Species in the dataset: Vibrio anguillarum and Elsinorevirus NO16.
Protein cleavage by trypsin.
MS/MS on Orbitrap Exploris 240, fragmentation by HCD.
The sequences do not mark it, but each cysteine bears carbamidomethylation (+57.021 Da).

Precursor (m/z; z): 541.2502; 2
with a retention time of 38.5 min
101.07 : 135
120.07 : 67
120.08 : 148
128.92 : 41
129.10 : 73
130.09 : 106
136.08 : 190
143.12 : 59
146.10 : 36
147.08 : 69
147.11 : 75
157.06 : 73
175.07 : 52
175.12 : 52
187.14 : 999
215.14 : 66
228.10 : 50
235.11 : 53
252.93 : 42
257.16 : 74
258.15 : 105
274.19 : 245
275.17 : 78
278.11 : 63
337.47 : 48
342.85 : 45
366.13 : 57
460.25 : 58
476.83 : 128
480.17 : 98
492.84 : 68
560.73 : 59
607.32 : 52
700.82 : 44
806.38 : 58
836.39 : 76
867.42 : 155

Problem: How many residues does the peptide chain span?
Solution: Residues: 10.

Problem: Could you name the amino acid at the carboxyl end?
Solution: R (arginine).

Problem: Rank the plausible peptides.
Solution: SSANDFADVR
P(correct): 99%

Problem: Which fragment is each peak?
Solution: 175.12 = y(1) | 274.19 = y(2) | 460.25 = y(4) | 607.32 = y(5) | 836.39 = y(7) | 175.07 = b(2) | 257.16 = y(2)-NH3 | 157.06 = b(2)-H2O | 228.10 = b(3)-H2O | 147.08 = a(2) | 120.08 = F immonium

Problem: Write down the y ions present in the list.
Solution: y1, y2, y4, y5 and y7.

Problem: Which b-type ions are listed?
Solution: b2.

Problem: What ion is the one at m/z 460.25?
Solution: Ion y(4) is the peak at m/z 460.25: the last 4 residues (ADVR), charge 1+.